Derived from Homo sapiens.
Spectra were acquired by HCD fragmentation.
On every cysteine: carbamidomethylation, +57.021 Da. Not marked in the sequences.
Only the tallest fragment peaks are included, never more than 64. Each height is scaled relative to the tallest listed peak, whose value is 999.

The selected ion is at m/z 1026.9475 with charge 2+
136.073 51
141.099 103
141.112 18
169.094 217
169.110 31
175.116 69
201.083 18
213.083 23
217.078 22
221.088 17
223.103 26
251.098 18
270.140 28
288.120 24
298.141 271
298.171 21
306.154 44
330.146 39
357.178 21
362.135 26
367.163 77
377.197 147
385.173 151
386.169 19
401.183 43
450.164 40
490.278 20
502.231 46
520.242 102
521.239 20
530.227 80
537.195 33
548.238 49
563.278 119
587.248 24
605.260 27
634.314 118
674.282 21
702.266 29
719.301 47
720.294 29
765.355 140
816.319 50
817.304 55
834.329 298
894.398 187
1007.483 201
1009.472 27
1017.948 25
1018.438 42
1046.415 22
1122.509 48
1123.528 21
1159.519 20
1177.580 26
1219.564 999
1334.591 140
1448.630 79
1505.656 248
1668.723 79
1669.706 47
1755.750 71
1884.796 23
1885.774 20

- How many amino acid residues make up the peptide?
  A total of 18 residues.

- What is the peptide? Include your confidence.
  PAESYGNDPDIEMAWAMR
Conf.: 99%
Lower-ranked matches: n/a

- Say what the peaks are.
  377.197 (y3), 563.278 (y4), 634.314 (y5), 765.355 (y6), 894.398 (y7), 1007.483 (y8), 1122.509 (y9), 1219.564 (y10), 1334.591 (y11), 1448.630 (y12), 1505.656 (y13), 1668.723 (y14), 1755.750 (y15), 1884.796 (y16), 298.141 (b3), 385.173 (b4), 548.238 (b5), 605.260 (b6), 719.301 (b7), 834.329 (b8), 1046.415 (b10), 367.163 (b4-H2O), 530.227 (b5-H2O), 587.248 (b6-H2O), 816.319 (b8-H2O), 817.304 (b8-NH3), 357.178 (a4), 520.242 (a5), 1017.948 (p-H2O++), 1018.438 (p-NH3++), 288.120 (internal AES), 450.164 (internal YGND)

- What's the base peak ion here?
  Ion: y10. m/z: 1219.564. Corresponds to the last 10 residues (PDIEMAWAMR), charge 1+.